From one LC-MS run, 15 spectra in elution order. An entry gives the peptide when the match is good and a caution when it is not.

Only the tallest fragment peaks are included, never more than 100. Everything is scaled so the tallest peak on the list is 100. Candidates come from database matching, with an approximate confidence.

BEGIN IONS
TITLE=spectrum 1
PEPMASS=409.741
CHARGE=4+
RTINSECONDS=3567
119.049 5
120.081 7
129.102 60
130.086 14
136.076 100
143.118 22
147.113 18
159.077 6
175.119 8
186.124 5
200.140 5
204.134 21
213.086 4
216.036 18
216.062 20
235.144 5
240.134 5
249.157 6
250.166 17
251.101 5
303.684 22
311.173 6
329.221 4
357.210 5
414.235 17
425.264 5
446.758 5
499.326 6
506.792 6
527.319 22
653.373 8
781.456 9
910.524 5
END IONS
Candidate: unassigned

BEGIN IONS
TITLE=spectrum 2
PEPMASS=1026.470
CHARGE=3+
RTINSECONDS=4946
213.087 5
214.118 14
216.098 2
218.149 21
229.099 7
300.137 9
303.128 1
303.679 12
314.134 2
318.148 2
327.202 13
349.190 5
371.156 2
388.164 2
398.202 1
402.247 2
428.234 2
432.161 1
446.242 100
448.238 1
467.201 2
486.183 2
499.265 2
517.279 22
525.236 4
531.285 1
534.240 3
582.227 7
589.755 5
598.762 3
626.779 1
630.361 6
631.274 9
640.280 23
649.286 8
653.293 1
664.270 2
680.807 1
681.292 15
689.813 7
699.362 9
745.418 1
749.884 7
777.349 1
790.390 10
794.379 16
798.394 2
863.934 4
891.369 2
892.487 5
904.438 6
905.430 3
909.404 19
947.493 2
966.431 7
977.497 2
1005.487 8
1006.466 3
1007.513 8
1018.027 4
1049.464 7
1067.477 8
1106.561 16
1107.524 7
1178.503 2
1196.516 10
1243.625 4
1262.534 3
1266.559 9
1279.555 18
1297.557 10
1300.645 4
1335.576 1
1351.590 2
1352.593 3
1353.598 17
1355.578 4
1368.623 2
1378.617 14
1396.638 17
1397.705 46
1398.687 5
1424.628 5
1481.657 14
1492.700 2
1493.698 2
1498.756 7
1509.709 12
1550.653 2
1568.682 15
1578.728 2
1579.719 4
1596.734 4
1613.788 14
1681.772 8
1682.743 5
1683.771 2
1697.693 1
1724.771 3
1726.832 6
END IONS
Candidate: unidentified
Some peaks fit a peptide that may have been co-isolated: VNIIDTPGHVDFTIEVQR, charge 2, m/z 1027.04; its peaks: 214.118 b2; 327.202 b3; 402.247 y3; 531.285 y4; 745.418 y6; 892.487 y7; 947.493 b9; 1007.513 y8; 1498.756 y13; 1613.788 y14

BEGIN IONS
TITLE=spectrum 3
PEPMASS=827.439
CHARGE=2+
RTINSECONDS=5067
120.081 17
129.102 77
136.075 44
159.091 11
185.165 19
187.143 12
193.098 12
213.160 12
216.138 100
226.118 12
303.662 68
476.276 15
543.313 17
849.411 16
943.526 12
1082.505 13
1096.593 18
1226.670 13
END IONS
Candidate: KSTNRQLLQYM(+15.99)QK
Match confidence: unlikely
Explained peaks: 216.138 b2; 129.102 y1-H2O; 136.075 imm(Y)

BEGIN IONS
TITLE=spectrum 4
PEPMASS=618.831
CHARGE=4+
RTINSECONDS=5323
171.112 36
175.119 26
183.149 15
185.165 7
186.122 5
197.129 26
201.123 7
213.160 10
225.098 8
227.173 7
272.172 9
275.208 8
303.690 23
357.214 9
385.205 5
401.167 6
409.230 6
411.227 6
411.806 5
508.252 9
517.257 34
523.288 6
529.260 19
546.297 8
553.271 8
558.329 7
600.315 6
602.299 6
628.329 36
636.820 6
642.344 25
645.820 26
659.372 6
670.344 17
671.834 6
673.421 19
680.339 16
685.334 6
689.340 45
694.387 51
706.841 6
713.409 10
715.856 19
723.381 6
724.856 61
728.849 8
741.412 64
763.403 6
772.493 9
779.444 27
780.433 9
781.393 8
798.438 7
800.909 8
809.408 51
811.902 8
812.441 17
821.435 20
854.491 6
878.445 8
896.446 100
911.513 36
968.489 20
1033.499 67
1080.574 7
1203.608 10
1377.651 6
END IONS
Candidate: no confident match

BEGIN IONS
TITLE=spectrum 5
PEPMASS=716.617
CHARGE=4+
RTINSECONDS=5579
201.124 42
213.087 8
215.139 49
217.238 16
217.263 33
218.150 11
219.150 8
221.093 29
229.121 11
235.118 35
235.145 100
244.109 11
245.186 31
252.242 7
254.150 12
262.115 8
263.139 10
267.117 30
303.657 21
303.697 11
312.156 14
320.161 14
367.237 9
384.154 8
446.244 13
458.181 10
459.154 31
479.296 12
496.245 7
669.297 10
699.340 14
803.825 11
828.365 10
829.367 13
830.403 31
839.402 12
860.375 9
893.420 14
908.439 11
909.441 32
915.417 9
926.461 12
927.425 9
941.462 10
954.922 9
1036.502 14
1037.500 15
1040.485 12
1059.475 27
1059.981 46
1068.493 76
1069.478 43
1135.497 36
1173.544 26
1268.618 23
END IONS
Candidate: not identified

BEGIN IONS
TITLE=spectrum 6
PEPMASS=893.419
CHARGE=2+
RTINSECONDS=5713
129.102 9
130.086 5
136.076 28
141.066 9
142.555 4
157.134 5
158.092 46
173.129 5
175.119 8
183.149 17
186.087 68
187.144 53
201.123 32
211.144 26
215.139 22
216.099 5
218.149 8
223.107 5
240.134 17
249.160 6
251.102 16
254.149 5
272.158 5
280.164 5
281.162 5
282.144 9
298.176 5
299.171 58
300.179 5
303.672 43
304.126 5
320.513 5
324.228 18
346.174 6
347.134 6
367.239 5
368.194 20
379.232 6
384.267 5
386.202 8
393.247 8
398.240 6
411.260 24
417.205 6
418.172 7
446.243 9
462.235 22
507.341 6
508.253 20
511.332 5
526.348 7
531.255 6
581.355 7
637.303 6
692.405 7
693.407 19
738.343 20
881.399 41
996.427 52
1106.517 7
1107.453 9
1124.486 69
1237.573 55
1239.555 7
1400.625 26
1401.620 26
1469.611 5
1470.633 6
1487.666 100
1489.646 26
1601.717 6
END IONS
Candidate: no reliable match

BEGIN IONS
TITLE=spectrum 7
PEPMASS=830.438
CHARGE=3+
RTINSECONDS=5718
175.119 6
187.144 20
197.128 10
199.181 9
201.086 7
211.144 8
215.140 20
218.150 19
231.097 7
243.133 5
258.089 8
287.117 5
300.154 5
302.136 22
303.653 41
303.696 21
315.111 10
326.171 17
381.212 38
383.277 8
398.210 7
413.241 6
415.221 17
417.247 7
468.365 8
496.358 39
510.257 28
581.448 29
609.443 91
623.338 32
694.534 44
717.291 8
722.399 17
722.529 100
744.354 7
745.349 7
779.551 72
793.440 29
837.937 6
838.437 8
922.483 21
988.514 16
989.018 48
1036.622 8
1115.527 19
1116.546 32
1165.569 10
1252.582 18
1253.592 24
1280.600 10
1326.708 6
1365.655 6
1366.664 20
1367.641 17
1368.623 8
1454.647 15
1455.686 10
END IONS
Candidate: unassigned

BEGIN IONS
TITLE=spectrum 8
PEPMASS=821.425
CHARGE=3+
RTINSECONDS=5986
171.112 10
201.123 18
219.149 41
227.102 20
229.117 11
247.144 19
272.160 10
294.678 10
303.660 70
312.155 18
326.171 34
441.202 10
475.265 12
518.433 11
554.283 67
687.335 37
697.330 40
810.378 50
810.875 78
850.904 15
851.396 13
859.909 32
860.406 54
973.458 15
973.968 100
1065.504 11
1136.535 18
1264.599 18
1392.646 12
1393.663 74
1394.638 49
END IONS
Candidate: unknown

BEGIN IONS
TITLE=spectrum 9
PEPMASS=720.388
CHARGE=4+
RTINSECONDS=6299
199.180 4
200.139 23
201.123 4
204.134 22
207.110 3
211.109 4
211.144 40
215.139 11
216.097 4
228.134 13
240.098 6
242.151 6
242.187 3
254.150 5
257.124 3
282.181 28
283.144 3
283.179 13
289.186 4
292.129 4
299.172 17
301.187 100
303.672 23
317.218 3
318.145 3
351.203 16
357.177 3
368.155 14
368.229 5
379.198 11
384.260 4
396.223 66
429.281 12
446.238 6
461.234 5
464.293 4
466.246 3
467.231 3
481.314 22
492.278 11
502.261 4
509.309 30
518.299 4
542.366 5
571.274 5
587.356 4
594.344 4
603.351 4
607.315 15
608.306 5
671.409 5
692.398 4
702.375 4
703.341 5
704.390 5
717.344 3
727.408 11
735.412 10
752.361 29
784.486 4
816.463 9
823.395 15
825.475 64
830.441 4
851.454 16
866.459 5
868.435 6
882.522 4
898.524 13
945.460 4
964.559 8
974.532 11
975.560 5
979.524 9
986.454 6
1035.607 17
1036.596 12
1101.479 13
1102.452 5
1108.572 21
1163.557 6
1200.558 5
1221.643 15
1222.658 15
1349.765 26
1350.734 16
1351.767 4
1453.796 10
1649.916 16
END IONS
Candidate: QQQVMSAIMSQIKDPTKLFTGSAALGK
Match confidence: probable
Elemental formula: C125H212N34O39S2
Explained peaks: 204.134 y2; 851.454 y9; 368.155 b3-NH3; 964.559 y10; 240.098 b2-NH3; 868.435 b8-H2O; 704.390 y8; 603.351 y7; 467.231 b4-NH3; 317.218 y3; 466.246 b4-H2O; 257.124 b2
Probably mixed in: SVDSSIQIQVDYAGSFGDAAK, charge 3, m/z 720.01; its peaks: 289.186 y3; 461.234 y5; 608.306 y6; 717.344 b7; 752.361 y8; 823.395 y9; 986.454 y10; 1101.479 y11; 1200.558 y12

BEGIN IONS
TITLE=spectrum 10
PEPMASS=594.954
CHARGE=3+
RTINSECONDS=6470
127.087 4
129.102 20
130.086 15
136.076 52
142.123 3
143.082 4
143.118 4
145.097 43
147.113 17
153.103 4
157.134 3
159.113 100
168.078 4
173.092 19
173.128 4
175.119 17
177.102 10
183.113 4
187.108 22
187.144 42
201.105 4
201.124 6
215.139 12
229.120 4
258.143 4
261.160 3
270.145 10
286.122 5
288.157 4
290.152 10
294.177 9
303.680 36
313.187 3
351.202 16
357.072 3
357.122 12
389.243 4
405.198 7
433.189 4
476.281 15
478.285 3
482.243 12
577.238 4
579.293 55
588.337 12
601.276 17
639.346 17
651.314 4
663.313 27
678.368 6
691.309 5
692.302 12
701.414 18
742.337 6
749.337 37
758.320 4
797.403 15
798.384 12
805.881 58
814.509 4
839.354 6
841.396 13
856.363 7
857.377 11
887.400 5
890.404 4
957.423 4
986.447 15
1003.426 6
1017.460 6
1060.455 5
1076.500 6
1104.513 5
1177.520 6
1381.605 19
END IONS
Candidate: VSTHGSPVSYEYISEK
Match confidence: possible
Explained peaks: 159.113 a2; 136.076 imm(Y); 187.108 b2; 129.102 y1-H2O; 173.092 y3-H2O(2+); 147.113 y1; 639.346 y5; 130.086 y1-NH3; 476.281 y4; 482.243 b5; 270.145 b3-H2O; 288.157 b3; 651.314 y11(2+); 258.143 y2-H2O

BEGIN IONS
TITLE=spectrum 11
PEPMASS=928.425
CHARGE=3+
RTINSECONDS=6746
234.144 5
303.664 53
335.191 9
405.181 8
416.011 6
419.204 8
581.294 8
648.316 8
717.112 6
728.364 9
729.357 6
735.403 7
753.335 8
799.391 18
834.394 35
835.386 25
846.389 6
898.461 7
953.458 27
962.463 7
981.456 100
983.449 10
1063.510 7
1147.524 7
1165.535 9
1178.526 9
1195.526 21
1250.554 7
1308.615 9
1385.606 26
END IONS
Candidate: AINEC(+57.02)VFTSDDFDLVNC(+57.02)NLASNHK
Match confidence: possible
Explained peaks: 834.394 b7; 1178.526 y20(2+); 335.191 y6(2+)

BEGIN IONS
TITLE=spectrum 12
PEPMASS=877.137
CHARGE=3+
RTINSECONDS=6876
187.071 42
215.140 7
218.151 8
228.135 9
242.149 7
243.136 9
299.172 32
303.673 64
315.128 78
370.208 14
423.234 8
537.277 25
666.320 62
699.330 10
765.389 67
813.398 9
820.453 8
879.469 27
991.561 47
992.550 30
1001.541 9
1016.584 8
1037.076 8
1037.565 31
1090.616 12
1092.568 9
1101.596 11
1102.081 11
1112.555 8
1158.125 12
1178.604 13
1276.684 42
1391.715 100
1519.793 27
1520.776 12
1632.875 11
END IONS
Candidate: no reliable match

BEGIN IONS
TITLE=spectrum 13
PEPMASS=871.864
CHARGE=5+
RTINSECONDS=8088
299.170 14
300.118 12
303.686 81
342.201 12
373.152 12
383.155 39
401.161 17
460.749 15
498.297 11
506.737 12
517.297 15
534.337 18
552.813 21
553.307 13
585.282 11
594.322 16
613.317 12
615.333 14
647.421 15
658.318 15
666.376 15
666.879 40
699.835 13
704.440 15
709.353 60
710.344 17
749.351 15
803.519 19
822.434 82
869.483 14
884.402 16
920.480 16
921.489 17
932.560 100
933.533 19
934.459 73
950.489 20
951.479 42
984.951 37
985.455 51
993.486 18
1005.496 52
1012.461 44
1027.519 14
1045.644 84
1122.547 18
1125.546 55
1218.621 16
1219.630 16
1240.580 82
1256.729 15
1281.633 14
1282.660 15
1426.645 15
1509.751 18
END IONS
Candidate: not identified

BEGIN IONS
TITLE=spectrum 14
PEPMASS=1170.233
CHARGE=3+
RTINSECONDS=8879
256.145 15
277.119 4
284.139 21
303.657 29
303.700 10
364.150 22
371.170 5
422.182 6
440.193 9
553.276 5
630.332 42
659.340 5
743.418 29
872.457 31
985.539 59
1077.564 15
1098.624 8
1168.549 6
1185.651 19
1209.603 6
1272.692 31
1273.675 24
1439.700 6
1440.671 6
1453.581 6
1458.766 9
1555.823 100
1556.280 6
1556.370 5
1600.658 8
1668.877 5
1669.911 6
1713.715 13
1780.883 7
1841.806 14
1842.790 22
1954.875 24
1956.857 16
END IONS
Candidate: not identified
Some peaks fit a peptide that may have been co-isolated: SFEFYNDANVEHFIQIPWSSIIEIGANVNR, charge 3, m/z 1170.58; its peaks: 364.150 b3; 630.332 y6; 743.418 y7; 872.457 y8; 985.539 y9; 1098.624 y10; 1185.651 y11; 1272.692 y12; 1458.766 y13; 1555.823 y14; 1841.806 b15

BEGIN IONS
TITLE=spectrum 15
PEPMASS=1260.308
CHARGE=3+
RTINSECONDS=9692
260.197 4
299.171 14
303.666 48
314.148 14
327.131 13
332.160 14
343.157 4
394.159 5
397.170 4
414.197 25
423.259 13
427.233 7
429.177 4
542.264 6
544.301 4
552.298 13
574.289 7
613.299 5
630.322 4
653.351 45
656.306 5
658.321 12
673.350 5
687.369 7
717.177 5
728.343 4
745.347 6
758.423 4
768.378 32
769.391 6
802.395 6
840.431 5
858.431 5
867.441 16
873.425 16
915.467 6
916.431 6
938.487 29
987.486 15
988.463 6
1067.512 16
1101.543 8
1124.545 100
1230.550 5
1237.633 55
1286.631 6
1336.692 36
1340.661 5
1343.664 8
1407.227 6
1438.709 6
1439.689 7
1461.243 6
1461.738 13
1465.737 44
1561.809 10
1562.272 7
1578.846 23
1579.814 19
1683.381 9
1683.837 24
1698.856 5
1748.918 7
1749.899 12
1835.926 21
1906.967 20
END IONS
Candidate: unknown

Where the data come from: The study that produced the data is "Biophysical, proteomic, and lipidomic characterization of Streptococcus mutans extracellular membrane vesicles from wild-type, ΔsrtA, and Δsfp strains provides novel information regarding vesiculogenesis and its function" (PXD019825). organism=Streptococcus mutans serotype C. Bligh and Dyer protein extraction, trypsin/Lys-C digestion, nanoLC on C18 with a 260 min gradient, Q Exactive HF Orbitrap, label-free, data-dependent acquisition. Sample conditions: material: cytoplasmic membrane; medium: Terleckyj defined medium; genotype: wild type. The digesting enzyme was trypsin. Instrument used: Q Exactive HF.